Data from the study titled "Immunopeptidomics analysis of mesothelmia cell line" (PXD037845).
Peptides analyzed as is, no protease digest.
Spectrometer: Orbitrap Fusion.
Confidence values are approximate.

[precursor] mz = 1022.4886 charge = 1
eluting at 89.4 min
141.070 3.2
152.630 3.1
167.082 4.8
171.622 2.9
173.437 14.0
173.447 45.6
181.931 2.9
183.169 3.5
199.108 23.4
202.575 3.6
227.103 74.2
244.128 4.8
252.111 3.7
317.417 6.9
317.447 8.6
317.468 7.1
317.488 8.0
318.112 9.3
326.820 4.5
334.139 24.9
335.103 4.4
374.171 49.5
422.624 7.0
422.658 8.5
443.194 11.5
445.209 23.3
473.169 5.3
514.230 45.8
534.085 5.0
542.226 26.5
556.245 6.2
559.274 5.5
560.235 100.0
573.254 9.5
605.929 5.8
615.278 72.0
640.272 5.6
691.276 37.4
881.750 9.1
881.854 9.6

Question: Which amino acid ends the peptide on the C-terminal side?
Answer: V = valine.

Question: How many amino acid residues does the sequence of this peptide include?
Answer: It contains 9 residues.

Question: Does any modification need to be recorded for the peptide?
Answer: No, none.

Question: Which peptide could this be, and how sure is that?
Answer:
* PEFADMITV (very strong)

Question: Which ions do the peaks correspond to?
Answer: 227.103 (b2) | 374.171 (b3) | 445.209 (b4) | 560.235 (b5) | 691.276 (b6) | 542.226 (b5-18) | 199.108 (a2) | 318.112 (int. ADM) | 334.139 (int. FAD)

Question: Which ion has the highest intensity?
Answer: m/z 560.235 is b5: the first 5 residues (PEFAD), charge 1+.